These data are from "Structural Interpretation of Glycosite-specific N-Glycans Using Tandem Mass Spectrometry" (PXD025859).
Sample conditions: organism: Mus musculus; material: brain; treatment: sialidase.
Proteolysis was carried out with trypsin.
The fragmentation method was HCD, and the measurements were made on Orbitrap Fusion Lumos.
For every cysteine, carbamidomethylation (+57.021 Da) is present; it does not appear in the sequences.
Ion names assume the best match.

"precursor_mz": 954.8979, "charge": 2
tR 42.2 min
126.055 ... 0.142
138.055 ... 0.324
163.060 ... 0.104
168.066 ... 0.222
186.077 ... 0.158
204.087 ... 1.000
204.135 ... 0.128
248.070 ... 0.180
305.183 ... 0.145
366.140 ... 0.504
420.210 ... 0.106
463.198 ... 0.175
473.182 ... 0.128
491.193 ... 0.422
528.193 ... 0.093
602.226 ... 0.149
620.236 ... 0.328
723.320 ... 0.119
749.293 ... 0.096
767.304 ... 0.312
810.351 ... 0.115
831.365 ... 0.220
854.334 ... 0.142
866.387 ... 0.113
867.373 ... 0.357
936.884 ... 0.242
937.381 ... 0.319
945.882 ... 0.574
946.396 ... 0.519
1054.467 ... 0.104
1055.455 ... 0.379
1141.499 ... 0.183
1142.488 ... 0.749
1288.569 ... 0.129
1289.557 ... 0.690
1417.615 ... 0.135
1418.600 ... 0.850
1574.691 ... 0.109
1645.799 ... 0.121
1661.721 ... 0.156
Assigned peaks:
m/z 204.14: y2
m/z 248.07: b2
m/z 305.18: y3
m/z 420.21: y4
m/z 463.20: a5
m/z 473.18: b5-H2O
m/z 491.19: b5
m/z 602.23: b6-H2O
m/z 620.24: b6
m/z 723.32: y7
m/z 749.29: b7-H2O
m/z 767.30: b7
m/z 810.35: y8
m/z 831.37: y17++
m/z 854.33: b8
m/z 867.37: y9
m/z 937.38: b9-H2O
m/z 945.88: p-H2O++
m/z 1055.46: y11
m/z 1142.49: y12
m/z 1289.56: y13
m/z 1418.60: y14
m/z 1574.69: y16
m/z 1661.72: y17
Sequence: SCSGVEFSTSGSSN(deam)TDTGK (fairly confident)
Bonds covered: 12 of 18
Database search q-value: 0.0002
Observed mass: 1907.781 Da